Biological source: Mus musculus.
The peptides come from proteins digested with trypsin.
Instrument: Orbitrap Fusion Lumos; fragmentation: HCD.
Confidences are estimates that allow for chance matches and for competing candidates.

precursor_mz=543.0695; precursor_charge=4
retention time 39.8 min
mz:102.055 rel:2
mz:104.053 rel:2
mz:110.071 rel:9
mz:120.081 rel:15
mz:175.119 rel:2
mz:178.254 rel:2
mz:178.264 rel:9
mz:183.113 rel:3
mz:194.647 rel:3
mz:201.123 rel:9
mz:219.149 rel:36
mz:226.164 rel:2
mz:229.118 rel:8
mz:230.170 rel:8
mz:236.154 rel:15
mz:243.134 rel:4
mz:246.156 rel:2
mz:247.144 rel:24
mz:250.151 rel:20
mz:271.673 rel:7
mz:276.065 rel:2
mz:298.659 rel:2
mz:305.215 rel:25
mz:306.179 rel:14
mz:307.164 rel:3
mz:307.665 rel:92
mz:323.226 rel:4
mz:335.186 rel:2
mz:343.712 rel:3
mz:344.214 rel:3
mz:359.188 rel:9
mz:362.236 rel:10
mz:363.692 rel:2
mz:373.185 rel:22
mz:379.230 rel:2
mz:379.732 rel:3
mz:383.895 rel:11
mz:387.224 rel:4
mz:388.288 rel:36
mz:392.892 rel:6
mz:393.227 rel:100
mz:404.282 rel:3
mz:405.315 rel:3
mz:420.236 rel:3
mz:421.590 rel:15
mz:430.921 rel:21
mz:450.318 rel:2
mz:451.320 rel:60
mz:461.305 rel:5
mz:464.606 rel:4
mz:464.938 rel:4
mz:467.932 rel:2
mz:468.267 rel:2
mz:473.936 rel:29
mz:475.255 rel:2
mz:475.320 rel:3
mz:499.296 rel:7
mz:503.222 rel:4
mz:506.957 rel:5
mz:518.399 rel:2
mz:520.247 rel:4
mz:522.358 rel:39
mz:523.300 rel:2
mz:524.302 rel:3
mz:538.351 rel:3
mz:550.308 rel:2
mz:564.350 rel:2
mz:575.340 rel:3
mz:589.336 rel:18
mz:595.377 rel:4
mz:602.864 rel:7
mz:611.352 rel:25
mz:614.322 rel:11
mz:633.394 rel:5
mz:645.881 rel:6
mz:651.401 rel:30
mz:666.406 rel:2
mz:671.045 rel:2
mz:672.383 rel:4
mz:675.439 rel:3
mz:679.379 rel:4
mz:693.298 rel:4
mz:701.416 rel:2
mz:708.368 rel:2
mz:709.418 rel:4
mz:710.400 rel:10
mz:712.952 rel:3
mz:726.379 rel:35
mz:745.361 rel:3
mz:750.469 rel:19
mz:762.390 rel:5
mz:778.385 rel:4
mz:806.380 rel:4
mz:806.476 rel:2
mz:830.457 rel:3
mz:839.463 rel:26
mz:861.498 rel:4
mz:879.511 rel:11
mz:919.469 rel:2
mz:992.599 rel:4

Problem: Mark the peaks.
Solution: imm(E) = 102.06 | imm(M) = 104.05 | imm(H) = 110.07 | EV-CO internal = 201.12 | y1(2+) = 226.16 | EV internal = 229.12 | IE internal = 243.13 | b2(2+) = 250.15 | b3-H2O(2+) = 298.66 | intact tag = 305.22 | b3(2+) = 307.67 | b1 = 362.24 | b4(2+) = 373.19 | b5(3+) = 393.23 | b6(3+) = 430.92 | y1 = 451.32 | b7(3+) = 473.94 | b2 = 499.30 | b8(3+) = 506.96 | y2 = 522.36 | MK[+304.2071] internal = 564.35 | b5(2+) = 589.34 | b3 = 614.32 | y3-H2O = 633.39 | b6(2+) = 645.88 | y3 = 651.40 | K[+304.2071]IE internal = 675.44 | DMK[+304.2071] internal = 679.38 | b7(2+) = 710.40 | y7(2+) = 712.95 | b4 = 745.36 | y4 = 750.47 | MK[+304.2071]IE internal = 806.48 | y5-H2O = 861.50 | y5 = 879.51 | y6 = 992.60

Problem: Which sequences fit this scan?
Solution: [+304.2071]-GHDMK[+304.2071]IEVEAK[+304.2071]
Confidence: 0.99

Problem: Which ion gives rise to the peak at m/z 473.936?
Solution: The ion at m/z 473.936 is b7(3+), corresponding to the first 7 residues (GHDMKIE), charge 3+.

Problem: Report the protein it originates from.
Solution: Pregnancy zone protein (Pzp, Q61838), residues 314 to 324.